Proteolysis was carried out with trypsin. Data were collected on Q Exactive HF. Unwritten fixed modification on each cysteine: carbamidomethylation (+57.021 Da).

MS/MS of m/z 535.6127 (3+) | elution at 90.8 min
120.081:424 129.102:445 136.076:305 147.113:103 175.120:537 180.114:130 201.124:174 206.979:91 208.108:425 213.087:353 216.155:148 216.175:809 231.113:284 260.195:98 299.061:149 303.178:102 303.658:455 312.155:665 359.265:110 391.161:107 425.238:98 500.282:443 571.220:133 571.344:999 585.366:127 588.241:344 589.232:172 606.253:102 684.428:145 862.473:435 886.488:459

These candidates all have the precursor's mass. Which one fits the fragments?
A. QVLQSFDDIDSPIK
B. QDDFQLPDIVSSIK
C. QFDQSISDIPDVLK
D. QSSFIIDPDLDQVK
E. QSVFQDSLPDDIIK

Candidate C.

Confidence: 99%
Peak assignments: y1 = 147.113, y2 = 260.195, y3 = 359.265, y5 = 571.344, y6 = 684.428, y8 = 886.488, b3 = 391.161, b5 = 606.253, y1-H2O = 129.102, b5-H2O = 588.241, int(PDV) = 312.155, int(IPDV) = 425.238, imm F = 120.081